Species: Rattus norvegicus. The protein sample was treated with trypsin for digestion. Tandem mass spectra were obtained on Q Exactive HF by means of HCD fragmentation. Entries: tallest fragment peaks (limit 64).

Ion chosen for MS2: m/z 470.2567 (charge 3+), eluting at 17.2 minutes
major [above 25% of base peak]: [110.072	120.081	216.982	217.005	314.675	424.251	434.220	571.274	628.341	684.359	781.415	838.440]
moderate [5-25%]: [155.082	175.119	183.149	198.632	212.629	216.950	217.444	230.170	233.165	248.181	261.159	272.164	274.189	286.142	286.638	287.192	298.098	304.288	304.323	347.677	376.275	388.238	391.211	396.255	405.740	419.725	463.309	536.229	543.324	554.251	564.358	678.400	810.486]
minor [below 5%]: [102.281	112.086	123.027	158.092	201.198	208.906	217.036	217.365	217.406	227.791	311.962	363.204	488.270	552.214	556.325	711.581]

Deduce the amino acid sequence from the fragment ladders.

The precursor, m/z 470.2567 with charge state 3+, has neutral mass 1407.748 Da.

y ions: C-terminus first, starting mass water plus a proton (19.018):
y1 175.119: +156.101 = R
y2 274.189: +99.070 = V
y3 434.220: +160.031 = C(+57.02)
y4 571.274: +137.054 = H
y5 684.359: +113.085 = L/I
y6 781.415: +97.056 = P
y7 838.440: +57.025 = G
Subtract the last y ion from the whole peptide (MH+): 570.32 = a gap, not read here

We read the b series from the N-terminus, starting from a proton (1.007):
b1 287.192: +286.185 = G with the terminal +229.16
b2 424.251: +137.059 = H
b4 628.341: +204.090 = a gap that may be F + G (this step gives no order)

From b 424.251, y 838.440 and the neutral mass: 147.07 = F

[+229.1629]-GHFGPIHC[+57.0215]VR is the matched peptide, and its calculated mass is 1407.740 Da. These steps cannot tell L from I.

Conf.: 99%
Annotation: 110.072 (imm. H), 112.086 (imm. R-NH3), 120.081 (imm. F), 155.082 (int GP), 158.092 (y1-NH3+), 175.119 (y1+), 212.629 (b2++), 230.170 (cleaved tag), 274.189 (y2+), 286.142 (y4++), 287.192 (b1+), 298.098 (int HC[+57.0215]), 314.675 (b4++), 363.204 (b5++), 391.211 (y6++), 396.255 (a2+), 419.725 (y7++), 424.251 (b2+), 434.220 (y3+), 488.270 (b7++), 543.324 (a3+), 554.251 (y4-NH3+), 571.274 (y4+), 628.341 (b4+), 684.359 (y5+), 781.415 (y6+), 838.440 (y7+)